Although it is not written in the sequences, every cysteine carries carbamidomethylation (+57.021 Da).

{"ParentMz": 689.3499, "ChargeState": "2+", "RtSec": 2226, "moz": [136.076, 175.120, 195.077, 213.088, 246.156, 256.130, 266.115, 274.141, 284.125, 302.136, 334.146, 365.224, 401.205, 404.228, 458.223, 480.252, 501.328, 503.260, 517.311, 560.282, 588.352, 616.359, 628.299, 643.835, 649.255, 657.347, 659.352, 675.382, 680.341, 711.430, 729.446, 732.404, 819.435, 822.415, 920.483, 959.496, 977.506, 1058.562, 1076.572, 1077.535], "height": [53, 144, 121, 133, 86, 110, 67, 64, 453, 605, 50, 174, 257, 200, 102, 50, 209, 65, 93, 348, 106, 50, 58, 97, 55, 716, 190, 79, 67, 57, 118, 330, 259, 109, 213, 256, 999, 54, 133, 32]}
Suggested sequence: [+42.0106]-TSAVGTSGSAITQR
Probability: 0.99
Alternative assignments: none
Mods: acetylation on the N-terminus
Molecular formula: C55H96N18O23
Matched intensity: 62%
Bonds covered: 10 of 13
Observed mass: 1376.685 Da
Order not shown by the fragments: T1-A3, T12-Q13
Peaks accounted for: 175.120 (y1); 213.088 (b2-H2O); 274.141 (a3); 284.125 (b3-H2O); 302.136 (b3); 401.205 (b4); 404.228 (y3); 458.223 (b5); 480.252 (y10-H2O++); 517.311 (y4); 588.352 (y5); 628.299 (b7-H2O); 675.382 (y6); 732.404 (y7); 819.435 (y8); 920.483 (y9); 959.496 (y10-H2O); 977.506 (y10); 1058.562 (y11-H2O); 1076.572 (y11)

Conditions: The protease used was trypsin. Spectra were recorded on Q Exactive using HCD fragmentation.